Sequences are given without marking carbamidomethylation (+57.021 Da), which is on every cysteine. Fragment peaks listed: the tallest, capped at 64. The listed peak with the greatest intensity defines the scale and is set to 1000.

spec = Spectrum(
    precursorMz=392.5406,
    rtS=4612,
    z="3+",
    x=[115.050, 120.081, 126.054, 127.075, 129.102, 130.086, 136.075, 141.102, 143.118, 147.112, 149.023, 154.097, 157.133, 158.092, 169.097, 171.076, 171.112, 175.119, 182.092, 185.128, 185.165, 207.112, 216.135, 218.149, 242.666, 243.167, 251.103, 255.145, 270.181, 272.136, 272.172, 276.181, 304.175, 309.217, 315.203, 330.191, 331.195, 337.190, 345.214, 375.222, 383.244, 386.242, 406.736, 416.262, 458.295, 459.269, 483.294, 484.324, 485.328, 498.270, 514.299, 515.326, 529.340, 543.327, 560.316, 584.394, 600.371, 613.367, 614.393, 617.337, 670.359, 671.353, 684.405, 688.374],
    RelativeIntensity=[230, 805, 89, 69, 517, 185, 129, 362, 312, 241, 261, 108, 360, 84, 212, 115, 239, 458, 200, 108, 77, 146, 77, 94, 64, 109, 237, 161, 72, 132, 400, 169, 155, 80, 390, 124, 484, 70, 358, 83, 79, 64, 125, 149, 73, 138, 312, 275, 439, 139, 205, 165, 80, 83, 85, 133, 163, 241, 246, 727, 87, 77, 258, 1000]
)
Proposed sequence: ESFGGSKPAPAK (confidence 0.99)
Chemical formula: C52H82N14O17
Theoretical neutral mass: 1174.5982 Da
Explained intensity: 20%
Cleavages seen: 6 of 11
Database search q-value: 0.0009
Species: Mycobacterium tuberculosis
Observed mass: 1174.600 Da
Matched peaks: 147.112 (y1), 218.149 (y2), 315.203 (y3), 386.242 (y4), 483.294 (y5), 406.736 (y9 2+), 129.102 (y1-H2O), 130.086 (y1-NH3), 120.081 (imm(F))

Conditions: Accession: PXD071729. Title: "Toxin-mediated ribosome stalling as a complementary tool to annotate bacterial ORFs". Sample from Mycobacterium tuberculosis H37Rv. Protein digestion was performed with trypsin. Tandem mass spectra were obtained on Orbitrap Eclipse.